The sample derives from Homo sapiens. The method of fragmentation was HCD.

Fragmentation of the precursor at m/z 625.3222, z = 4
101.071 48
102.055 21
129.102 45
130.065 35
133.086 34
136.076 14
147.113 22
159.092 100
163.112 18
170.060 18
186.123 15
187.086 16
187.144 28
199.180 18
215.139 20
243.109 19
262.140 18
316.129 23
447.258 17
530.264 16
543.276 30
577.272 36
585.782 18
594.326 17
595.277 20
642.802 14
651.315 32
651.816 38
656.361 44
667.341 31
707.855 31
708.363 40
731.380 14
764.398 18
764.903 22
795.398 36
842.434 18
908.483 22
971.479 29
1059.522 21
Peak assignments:
  147.11 y1
  262.14 y2
  447.26 y4
  594.33 y5
  731.38 y6
  1059.52 y9
  530.26 y9^2
  651.32 y11^2
  707.86 y12^2
  764.40 y13^2
  186.12 b2
  543.28 b5
  656.36 b6
  842.43 b7
  971.48 b8
  129.10 y1-H2O
  585.78 y10-NH3^2
  642.80 y11-NH3^2
  243.11 NQ internal
  316.13 WE internal
  101.07 imm Q
  102.06 imm E
  159.09 imm W
  651.82 y11^2+i
  708.36 y12^2+i
  764.90 y13^2+i
Proposed peptides: {"GKEDLIWELLNQAQEHFGKDK": "secure, 99%"}
PTMs: none; Chemical formula: C112H172N30O35; Explained intensity: 68%; Neutral mass: 2497.260 Da